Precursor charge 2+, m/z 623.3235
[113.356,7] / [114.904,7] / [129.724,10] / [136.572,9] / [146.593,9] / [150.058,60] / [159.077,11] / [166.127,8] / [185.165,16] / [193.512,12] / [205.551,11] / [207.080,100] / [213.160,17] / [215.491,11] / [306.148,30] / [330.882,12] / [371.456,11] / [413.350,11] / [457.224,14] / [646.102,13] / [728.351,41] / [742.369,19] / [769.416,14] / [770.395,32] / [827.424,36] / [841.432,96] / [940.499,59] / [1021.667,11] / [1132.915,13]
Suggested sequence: VIEDIEAAVVGM
How sure: 0.99
Modifications: none | Formula: C54H92N12O19S | Matched intensity: 59% | Cleavages seen: 6 of 11 | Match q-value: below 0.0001 | Species: Ferrimicrobium acidiphilum | Precursor neutral mass: 1244.632 Da | Cleavage: one end was not made by the enzyme | Order not shown by the fragments: V1-I2, E3-A7
Peak identities:
150.058,y1
185.165,a2
207.080,y2
213.160,b2
306.148,y3
770.395,b7
841.432,b8
940.499,b9

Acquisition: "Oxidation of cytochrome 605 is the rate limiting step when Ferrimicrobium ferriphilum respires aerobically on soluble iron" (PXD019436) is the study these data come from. The sample analysed here came from Ferrimicrobium acidiphilum DSM 19497. The sample: strain: DSM 19497; material: cells. Proteins were proteolysed with trypsin. Instrument: Orbitrap Fusion, HCD.